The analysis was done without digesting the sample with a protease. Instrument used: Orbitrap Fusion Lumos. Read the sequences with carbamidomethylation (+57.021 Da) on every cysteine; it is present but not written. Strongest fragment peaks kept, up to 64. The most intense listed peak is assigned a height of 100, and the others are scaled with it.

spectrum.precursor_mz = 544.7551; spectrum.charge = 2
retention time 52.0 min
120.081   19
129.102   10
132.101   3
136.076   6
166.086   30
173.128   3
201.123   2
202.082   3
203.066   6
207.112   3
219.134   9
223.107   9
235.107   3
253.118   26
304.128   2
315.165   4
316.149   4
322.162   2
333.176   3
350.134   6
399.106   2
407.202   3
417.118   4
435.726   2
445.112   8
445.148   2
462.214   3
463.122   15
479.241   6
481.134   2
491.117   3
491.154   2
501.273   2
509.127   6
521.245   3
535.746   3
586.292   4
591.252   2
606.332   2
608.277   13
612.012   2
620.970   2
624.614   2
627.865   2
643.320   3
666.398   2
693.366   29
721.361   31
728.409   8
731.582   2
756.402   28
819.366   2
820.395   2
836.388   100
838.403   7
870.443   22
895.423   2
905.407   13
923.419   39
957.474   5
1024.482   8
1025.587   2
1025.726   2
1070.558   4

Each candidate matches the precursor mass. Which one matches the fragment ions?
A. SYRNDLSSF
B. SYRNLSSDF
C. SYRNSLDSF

Option C, SYRNSLDSF.

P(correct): 99%
Assignments: {"y1+": 166.086, "y2+": 253.118, "y7+": 838.403, "b3+": 407.202, "b4+": 521.245, "b5+": 608.277, "b6+": 721.361, "b7+": 836.388, "b8+": 923.419, "b8++": 462.214, "y2-H2O+": 235.107, "y3-H2O+": 350.134, "y7-H2O+": 820.395, "b5-NH3+": 591.252, "b7-NH3+": 819.366, "b8-H2O+": 905.407, "a2+": 223.107, "a6+": 693.366, "a8+": 895.423, "parent-H2O++": 535.746, "internal SL-CO": 173.128, "internal SL": 201.123, "internal NS": 202.082, "internal DS": 203.066, "internal NSL": 315.165, "internal SLD": 316.149, "F immonium": 120.081, "Y immonium": 136.076}